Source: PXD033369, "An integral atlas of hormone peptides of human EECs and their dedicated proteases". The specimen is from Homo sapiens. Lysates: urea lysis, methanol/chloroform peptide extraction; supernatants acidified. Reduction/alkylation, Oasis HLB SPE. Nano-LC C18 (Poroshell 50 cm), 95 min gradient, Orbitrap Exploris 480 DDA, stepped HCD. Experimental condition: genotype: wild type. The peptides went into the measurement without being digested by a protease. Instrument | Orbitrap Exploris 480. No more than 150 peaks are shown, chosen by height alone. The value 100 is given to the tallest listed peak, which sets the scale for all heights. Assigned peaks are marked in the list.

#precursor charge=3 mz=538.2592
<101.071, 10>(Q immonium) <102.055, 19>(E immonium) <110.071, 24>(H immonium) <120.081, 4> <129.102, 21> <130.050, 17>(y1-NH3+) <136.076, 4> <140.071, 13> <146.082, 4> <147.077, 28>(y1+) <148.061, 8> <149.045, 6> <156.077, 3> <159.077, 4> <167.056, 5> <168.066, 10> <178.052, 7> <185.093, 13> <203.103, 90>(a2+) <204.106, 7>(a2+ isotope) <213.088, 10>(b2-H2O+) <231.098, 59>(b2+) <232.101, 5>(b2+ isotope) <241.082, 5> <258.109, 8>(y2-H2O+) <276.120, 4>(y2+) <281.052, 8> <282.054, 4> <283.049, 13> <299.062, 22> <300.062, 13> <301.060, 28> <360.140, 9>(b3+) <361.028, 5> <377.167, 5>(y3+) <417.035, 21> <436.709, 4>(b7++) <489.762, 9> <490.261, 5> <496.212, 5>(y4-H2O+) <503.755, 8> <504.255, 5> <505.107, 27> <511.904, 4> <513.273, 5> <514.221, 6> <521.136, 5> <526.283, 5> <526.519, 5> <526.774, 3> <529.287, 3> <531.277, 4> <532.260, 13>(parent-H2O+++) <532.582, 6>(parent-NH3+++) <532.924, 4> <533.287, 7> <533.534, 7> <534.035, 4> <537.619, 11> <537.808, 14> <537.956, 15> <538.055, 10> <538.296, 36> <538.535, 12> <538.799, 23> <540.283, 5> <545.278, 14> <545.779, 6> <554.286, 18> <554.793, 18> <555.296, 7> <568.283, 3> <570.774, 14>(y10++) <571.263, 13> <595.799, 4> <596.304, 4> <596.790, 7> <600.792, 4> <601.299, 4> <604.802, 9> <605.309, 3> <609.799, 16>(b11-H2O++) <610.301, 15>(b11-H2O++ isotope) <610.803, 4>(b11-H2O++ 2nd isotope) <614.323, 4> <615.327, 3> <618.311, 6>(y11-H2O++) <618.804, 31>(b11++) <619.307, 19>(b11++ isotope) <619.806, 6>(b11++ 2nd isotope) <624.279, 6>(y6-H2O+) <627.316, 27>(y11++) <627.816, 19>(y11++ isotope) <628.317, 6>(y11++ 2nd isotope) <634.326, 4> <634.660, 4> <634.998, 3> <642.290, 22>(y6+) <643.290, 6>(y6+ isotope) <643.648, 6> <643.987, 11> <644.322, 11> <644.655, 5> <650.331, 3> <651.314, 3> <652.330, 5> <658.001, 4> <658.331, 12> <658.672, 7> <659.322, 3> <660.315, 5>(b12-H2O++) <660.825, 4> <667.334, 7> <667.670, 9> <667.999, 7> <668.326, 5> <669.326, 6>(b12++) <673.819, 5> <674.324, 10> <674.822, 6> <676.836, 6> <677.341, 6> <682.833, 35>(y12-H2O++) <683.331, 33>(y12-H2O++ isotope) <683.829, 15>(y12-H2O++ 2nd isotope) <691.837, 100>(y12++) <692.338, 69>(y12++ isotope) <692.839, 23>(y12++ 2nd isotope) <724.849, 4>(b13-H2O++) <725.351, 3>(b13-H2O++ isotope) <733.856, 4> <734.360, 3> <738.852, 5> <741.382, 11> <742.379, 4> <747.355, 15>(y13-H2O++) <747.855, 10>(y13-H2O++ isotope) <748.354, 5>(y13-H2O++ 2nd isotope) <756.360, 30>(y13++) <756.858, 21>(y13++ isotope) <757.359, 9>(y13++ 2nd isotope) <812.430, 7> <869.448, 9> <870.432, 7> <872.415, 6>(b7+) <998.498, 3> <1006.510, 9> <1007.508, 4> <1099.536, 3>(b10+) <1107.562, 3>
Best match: TEELNREVAGHTEQ [99%]
Modified residues: none
Molecular formula: C65H105N21O27
Error: +4.3 ppm
Intensity explained: 53%
Organism: Homo sapiens